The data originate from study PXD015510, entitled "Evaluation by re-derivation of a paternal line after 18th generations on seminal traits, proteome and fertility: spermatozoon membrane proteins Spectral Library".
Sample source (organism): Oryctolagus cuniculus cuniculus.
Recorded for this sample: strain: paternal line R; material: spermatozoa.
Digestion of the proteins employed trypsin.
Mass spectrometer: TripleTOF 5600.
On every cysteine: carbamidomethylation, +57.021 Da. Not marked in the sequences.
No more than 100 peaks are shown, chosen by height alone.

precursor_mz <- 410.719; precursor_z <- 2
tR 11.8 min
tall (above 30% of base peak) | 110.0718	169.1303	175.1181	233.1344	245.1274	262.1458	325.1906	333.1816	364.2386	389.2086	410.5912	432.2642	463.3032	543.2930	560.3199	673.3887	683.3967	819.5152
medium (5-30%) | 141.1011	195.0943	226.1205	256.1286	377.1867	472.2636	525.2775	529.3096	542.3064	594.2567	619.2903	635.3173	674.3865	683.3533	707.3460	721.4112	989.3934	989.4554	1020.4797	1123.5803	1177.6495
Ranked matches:
#1 M[+15.9949]IQVASR (confidence 0.80)
#2 M[+15.9949]LQVASR (confidence 0.20)
Leucine and isoleucine cannot be told apart here.
Precursor neutral mass: 819.423 Da
Fragment annotation (best match): y1 (175.1181), a2 (233.1344), y2-NH3 (245.1274), y2 (262.1458), y3 (333.1816), y4 (432.2642), y5-H2O (542.3064), y5-NH3 (543.2930), y5 (560.3199), y6 (673.3887), y6 M+1 (674.3865)